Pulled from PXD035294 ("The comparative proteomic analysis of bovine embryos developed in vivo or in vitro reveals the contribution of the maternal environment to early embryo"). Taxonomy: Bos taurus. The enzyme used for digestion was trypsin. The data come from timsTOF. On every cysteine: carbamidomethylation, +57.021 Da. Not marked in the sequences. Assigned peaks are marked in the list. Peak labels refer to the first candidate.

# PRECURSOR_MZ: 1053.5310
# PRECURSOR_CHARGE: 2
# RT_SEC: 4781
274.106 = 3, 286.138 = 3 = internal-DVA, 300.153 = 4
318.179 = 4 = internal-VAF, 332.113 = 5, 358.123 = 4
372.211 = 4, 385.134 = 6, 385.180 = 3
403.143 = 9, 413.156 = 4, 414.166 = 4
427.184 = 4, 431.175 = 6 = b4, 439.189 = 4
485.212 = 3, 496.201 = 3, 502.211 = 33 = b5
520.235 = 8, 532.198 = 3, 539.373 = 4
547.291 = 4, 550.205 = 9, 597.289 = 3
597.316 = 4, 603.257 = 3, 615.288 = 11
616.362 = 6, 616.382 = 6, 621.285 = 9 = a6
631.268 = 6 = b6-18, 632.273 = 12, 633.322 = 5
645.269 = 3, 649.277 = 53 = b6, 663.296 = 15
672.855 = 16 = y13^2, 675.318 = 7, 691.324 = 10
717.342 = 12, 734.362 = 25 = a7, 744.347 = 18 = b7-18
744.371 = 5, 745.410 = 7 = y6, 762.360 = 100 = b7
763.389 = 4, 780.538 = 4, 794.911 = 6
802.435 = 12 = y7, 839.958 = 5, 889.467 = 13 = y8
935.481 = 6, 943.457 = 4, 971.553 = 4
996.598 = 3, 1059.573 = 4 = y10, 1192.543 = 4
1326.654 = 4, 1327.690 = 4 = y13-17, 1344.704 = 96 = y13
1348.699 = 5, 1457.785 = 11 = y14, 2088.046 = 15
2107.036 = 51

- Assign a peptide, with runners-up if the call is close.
  ESDVAFIPTSGLSGENLITR, 99%

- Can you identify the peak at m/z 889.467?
  m/z 889.467 = y8; the last 8 residues (SGENLITR), charge 1+.

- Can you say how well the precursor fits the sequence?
  Calculation gives m/z 1053.5393, hence an error of -7.9 ppm.

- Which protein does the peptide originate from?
  HBS1-like protein (HBS1L, Q2KHZ2), residues 438 to 457.

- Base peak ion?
  mz=762.360; ion=b7; description=the first 7 residues (ESDVAFI), charge 1+